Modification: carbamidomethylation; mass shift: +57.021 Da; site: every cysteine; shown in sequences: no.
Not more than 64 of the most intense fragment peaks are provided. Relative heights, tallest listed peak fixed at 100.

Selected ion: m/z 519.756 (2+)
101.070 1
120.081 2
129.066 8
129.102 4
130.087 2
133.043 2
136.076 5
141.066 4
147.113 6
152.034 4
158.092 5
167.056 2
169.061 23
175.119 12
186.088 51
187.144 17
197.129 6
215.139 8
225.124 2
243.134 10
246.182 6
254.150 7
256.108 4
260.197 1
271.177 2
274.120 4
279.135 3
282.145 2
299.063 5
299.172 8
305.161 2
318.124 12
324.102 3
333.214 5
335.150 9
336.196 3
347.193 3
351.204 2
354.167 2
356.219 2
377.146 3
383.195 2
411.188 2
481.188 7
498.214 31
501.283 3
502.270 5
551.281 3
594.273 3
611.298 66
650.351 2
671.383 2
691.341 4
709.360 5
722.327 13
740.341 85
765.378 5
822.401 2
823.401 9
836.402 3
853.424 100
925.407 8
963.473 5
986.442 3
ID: GQLELYCR
Posterior probability: 99%
Formula: C44H71N13O14S
Monoisotopic mass: 1037.4964 Da
Share of listed intensity explained: 75%
Backbone bonds with an ion: 6 of 7
Neutral mass: 1037.497 Da
Stretches of unproven order: G1-Q2
What each peak is: [(175.119, "y1"), (335.150, "y2"), (498.214, "y3"), (611.298, "y4"), (740.341, "y5"), (853.424, "y6"), (186.088, "b2"), (299.172, "b3"), (318.124, "y2-17"), (481.188, "y3-17"), (594.273, "y4-17"), (722.327, "y5-18"), (836.402, "y6-17"), (963.473, "y7-18"), (169.061, "b2-17"), (282.145, "b3-17"), (411.188, "b4-17"), (158.092, "a2"), (271.177, "a3"), (215.139, "int. LE-28"), (225.124, "int. LE-18"), (243.134, "int. LE"), (324.102, "int. YC"), (356.219, "int. LEL"), (101.070, "imm. Q"), (133.043, "imm. C(cam)"), (136.076, "imm. Y")]

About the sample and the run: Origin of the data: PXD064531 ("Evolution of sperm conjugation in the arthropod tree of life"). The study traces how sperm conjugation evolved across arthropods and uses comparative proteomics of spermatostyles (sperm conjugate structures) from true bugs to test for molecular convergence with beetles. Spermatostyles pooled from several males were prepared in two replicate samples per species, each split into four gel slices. Recorded for this sample: organism: Cuerna striata; material: spermatostyles (pooled from several males); extract: SDS-PAGE gel slice, in-gel tryptic digest; fraction: gel slice 2. The peptides result from digestion with trypsin. Mass spectrometer: Orbitrap Fusion Lumos.